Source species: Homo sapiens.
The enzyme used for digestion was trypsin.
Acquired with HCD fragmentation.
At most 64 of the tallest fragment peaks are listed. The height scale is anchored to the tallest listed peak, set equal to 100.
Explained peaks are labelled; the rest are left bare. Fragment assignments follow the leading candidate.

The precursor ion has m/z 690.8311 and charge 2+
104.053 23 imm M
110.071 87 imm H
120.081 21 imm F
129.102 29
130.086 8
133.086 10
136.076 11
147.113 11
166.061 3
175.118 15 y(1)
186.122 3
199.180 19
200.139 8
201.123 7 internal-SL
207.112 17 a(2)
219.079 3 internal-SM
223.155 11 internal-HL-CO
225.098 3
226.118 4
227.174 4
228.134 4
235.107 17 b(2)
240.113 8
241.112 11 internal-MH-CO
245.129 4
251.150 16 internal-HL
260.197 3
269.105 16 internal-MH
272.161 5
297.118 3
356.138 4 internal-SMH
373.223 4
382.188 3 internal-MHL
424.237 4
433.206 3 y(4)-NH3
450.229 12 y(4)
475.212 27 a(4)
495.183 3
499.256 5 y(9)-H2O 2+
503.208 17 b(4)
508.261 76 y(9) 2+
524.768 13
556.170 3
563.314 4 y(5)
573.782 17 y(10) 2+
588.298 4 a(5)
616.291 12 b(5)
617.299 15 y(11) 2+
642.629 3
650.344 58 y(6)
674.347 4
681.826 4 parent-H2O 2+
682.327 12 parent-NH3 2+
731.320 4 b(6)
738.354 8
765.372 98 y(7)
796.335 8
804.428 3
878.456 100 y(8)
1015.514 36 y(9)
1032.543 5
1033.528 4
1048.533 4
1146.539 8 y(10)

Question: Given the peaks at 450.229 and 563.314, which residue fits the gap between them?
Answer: The two peaks differ by 113.085; this matches leucine or isoleucine (L/I), residue mass 113.084.

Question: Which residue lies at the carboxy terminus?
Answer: Arginine, i.e. R.

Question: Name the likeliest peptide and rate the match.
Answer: FSMHLDSLSSTR
Match confidence: very high

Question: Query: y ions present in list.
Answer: y1, y4, y5, y6, y7, y8, y9, y10 and y11.